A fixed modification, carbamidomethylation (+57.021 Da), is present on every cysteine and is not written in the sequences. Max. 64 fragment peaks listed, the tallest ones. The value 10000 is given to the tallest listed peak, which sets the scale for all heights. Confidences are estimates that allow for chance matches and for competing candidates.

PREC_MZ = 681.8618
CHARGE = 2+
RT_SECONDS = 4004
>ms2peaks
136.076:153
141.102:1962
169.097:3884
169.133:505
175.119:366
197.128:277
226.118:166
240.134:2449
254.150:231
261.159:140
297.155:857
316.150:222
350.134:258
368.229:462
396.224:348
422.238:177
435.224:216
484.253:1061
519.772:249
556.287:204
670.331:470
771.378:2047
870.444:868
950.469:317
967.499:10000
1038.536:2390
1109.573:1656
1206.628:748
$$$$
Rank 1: GVPAAPVTNFYAR, 99%
Formula: C63H95N17O17; Calculated monoisotopic mass: 1361.7092 Da; Mass error: -0.1 ppm; Organism: Cajanus cajan; Neutral mass: 1361.709 Da
Explained peaks: y1 175.12; y4 556.29; y5 670.33; y6 771.38; y7 870.44; y8 967.50; y8++ 484.25; y9 1038.54; y9++ 519.77; y10 1109.57; y11 1206.63; b3 254.15; b5 396.22; y8-NH3 950.47; a5 368.23; internal-PA-CO 141.10; internal-PA 169.10; internal-VP-CO 169.13; internal-VP 197.13; internal-PAA 240.13; Imm-Y 136.08

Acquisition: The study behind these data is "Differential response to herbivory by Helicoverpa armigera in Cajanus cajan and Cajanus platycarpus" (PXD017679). The sample originates from Cajanus cajan. Leaf protein extraction, FASP digestion with trypsin, C18 stage-tip cleanup, LC-MS/MS on Q Exactive HF. Recorded for this sample: material: leaf. Proteins were subjected to digestion with trypsin. Source instrument: Q Exactive HF.